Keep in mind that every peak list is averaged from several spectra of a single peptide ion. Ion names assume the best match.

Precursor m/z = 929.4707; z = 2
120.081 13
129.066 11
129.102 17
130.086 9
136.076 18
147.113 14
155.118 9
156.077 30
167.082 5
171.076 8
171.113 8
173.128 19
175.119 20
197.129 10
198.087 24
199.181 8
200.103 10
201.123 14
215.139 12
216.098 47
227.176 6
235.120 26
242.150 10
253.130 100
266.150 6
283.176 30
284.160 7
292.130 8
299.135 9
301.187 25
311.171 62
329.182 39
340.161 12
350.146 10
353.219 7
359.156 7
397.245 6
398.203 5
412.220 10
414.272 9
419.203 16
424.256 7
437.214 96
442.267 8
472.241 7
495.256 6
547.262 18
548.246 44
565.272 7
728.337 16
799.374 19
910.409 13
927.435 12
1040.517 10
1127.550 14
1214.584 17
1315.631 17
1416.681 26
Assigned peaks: y2 (253.13), y4 (437.21), b4-18 (311.17), b3 (216.10), y5-17 (548.25), b4 (329.18), y1 (156.08), y2-18 (235.12), y13 (1416.68), a4 (301.19), b3-18 (198.09), SI-28 internal (173.13), y7 (799.37), y5-18 (547.26), imm Y (136.08), y12 (1315.63), y11 (1214.58), y4-18 (419.20), y6 (728.34), y10 (1127.55), SI internal (201.12), y8-17 (910.41), y8 (927.44), y3 (340.16), IT internal (215.14), b2 (129.07), QA internal (200.10), y9 (1040.52), IQ internal (242.15), IT-18 internal (197.13), a5 (414.27), II-28 internal (199.18), b5 (442.27), YQ internal (292.13), y5 (565.27), b5-18 (424.26), II internal (227.18)
Candidate peptides:
* GASIITTSSIQAYQPSPH, 0.99
Monoisotopic mass: 1856.9268 Da
Bond coverage: 16 of 17
Protein match: Uncharacterized oxidoreductase YghA (yghA, P0AG84)
Position in protein: 178-195
Residues the ladder does not order: G1-A2

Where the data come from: Organism of origin: Escherichia coli. The fragmentation method was HCD.